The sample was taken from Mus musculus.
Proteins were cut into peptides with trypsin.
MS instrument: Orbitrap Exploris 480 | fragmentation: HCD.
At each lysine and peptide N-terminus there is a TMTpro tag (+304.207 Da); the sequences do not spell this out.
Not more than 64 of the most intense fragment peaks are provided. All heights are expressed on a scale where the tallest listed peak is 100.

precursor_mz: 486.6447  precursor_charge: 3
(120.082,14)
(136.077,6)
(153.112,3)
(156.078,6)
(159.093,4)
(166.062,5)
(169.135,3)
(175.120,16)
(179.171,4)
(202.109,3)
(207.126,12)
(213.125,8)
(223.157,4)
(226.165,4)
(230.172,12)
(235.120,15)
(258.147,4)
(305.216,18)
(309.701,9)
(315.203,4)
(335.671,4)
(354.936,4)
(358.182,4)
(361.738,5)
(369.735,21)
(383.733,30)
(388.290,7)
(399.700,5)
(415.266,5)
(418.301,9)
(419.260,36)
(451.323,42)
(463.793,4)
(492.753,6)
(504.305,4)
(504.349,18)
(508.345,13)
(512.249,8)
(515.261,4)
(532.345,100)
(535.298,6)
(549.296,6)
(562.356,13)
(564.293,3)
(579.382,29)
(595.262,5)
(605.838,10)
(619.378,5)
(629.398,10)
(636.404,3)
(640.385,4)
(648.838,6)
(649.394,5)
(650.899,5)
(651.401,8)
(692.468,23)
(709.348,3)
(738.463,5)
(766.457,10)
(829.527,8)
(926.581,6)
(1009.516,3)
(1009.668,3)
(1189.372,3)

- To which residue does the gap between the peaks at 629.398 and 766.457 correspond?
  For a gap of 137.059, the match is histidine (H), with residue mass 137.059.

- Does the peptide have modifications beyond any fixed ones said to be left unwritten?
  The answer is no.

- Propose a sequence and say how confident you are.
  1. NLPHLQK, probability 0.99

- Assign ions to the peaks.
  207.126 = int(PH-CO), 226.165 = y1++, 235.120 = int(PH), 305.216 = whole tag, 383.733 = b4++, 415.266 = y4++, 419.260 = b1, 451.323 = y1, 463.793 = y5++, 504.305 = b6++, 504.349 = a2, 532.345 = b2, 562.356 = y2-NH3, 579.382 = y2, 629.398 = b3, 692.468 = y3, 738.463 = a4, 766.457 = b4, 829.527 = y4, 926.581 = y5

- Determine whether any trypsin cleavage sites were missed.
  None present.

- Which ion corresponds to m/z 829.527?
  What appears at m/z 829.527 is y4, namely the last 4 residues (HLQK), charge 1+.